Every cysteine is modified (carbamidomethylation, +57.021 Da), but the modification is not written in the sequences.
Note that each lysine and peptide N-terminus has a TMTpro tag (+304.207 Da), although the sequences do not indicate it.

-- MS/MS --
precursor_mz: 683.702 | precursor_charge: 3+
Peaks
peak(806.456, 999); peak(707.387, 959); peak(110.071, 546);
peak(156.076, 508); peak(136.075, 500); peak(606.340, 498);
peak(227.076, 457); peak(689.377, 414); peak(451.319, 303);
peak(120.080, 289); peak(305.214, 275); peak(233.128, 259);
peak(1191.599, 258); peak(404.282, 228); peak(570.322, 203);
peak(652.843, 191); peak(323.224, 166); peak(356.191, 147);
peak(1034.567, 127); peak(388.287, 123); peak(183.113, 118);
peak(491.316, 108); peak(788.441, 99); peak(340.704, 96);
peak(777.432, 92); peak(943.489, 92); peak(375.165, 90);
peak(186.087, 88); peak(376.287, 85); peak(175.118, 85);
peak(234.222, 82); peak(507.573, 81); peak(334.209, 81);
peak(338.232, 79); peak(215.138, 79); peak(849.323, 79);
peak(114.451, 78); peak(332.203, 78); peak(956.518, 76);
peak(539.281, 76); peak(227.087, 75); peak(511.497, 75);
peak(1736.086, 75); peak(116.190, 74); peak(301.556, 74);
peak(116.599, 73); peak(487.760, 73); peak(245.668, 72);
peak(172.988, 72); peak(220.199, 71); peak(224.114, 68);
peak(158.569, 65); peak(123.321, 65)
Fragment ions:
156.08	y1+
356.19	y3+
570.32	y5+
404.28	b1+
491.32	b2+
606.34	b3+
707.39	b4+
806.46	b5+
1034.57	b7+
689.38	b4-H2O+
788.44	b5-H2O+
376.29	a1+
186.09	internal-NA
215.14	internal-TL
375.17	internal-PYN
110.07	imm. H
136.08	imm. Y
305.21	tag ion
Peptide call: VSDTVVEPYNATLSIH (secure, 99%)
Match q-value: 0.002
Organism: Rattus norvegicus
Residues the ladder does not order: V6-E7, P8-A11, T12-L13, S14-I15

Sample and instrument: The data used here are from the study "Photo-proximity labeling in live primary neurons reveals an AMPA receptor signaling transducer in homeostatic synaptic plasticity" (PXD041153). The material is from Rattus norvegicus. Peptides were produced with trypsin as the protease. Mass spectrometer: Orbitrap Exploris 480. These are deconvoluted peaks, so an ion of higher charge, the precursor included, can appear at its 1+ m/z.